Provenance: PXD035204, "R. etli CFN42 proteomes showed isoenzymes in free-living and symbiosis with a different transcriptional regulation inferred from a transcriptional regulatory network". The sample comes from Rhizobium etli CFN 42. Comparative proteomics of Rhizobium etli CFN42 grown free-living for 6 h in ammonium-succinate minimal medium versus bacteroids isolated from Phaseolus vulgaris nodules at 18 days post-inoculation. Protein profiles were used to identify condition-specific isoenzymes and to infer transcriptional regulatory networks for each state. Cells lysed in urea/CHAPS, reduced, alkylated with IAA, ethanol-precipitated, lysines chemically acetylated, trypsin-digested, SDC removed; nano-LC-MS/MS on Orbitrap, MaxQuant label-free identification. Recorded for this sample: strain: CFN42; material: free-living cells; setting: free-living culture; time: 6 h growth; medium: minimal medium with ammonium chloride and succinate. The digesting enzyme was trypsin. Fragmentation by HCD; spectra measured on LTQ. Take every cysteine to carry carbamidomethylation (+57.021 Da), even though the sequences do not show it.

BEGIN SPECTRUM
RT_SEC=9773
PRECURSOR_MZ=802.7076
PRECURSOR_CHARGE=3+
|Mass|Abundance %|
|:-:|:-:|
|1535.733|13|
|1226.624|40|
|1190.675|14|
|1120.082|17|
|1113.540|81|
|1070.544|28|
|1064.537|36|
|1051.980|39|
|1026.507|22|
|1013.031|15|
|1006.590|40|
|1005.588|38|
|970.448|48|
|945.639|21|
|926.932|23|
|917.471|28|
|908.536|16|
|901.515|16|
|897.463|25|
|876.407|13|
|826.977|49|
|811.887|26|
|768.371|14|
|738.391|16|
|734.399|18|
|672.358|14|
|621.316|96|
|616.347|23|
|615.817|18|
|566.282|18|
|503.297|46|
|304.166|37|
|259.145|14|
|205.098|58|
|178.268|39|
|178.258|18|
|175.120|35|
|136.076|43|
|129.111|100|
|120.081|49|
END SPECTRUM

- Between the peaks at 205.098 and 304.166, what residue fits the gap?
  A gap of 99.068 fits valine (V), residue mass 99.068.

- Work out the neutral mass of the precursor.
  Computed: 2405.101 Da. Method: (m/z − 1.00728) × 3.

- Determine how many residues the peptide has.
  20 amino acid residues.

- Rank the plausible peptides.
  #1 FGVYSTESN[+0.9840]GHLSEYLPWYR | high

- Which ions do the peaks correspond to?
  y1: 175.120
y4: 621.316
y5: 734.399
y6: 897.463
y7: 1026.507
y8: 1113.540
y9: 1226.624
y12: 1535.733
y12 2+: 768.371
y13 2+: 811.887
y14 2+: 876.407
y15 2+: 926.932
y16 2+: 970.448
y17 2+: 1051.980
b2: 205.098
b3: 304.166
imm. F: 120.081
imm. Y: 136.076